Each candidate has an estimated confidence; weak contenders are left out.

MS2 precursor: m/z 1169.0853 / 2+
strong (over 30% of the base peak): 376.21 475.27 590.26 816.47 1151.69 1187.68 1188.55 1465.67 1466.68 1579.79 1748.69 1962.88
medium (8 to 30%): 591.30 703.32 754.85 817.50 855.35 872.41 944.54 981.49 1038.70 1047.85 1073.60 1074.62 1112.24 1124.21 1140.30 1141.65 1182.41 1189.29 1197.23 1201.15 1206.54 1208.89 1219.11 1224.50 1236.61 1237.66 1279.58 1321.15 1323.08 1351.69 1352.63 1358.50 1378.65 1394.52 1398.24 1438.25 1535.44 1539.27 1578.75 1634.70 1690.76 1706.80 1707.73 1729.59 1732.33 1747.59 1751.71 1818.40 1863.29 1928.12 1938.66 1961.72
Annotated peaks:
- 376.21: y1
- 475.27: y2
- 590.26: y3
- 703.32: y4
- 816.47: y5
- 944.54: y6
- 1073.60: y7
- 1236.61: y8
- 1351.69: y9
- 1465.67: y10
- 1578.75: y11
- 1706.80: y12
- 1962.88: y14
- 872.41: b7
- 1634.70: b13
- 1747.59: b14
- 1961.72: b16
- 855.35: b7-NH3
- 591.30: y3 isotope
- 817.50: y5 isotope
- 1237.66: y8 isotope
- 1352.63: y9 isotope
Best candidate: DQMQQQLNDYEQLLDVK[TMT6plex] (99%)
Precursor error: +1.7 ppm | Backbone bonds with an ion: 13 of 16 | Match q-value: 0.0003 | Organism: Homo sapiens | Measured neutral mass: 2336.156 Da | Residues the ladder does not order: D1-M3

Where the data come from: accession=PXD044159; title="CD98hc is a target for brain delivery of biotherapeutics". The origin of the sample is Homo sapiens. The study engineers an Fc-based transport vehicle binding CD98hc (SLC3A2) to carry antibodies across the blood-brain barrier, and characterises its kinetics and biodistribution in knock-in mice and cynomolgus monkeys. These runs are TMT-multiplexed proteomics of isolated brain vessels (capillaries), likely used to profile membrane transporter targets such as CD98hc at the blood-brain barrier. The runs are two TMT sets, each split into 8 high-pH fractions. The protease used was trypsin. Setup: Orbitrap Fusion, CID. Fragment tolerance: 0.5 m/z.